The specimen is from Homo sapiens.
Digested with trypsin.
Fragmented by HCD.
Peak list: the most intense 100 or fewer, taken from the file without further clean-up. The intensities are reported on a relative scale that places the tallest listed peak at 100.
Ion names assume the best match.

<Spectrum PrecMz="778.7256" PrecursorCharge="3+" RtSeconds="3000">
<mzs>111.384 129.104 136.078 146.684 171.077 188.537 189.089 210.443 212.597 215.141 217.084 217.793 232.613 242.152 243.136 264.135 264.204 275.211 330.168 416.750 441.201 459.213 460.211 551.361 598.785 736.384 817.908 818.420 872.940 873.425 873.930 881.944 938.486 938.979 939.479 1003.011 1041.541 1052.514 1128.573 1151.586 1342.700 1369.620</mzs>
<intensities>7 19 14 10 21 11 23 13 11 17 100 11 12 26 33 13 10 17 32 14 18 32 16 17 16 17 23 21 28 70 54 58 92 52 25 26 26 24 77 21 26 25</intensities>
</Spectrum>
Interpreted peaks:
ion	m/z
b2	217.084
y15++	938.486
y9	1128.573
y14-NH3++	873.425
y14++	881.944
y14-NH3++ M+1	873.930
int LE	243.136
b3	330.168
b4	459.213
y14-H2O++	872.940
y11	1342.700
int IQ	242.152
y8	1041.541
y16++	1003.011
a2	189.089
y13++	817.908
y1-H2O	129.104
b4-H2O	441.201
y12++	736.384
int TL	215.141
y2	275.211
y4	551.361
imm. Y	136.078
First choice: TDLEIQYETLSEEMTYLKK
Certainty: 0.99
Modifications: none
Chemical formula: C103H164N22O37S
Calculated mass: 2333.1348 Da
Error: +8.6 ppm
Explained intensity: 72%
Backbone bonds with an ion: 11 of 18
Protein match: Keratin, type I cytoskeletal 25 (KRT25, Q7Z3Z0)
Location: 201-219
Precursor neutral mass: 2333.155 Da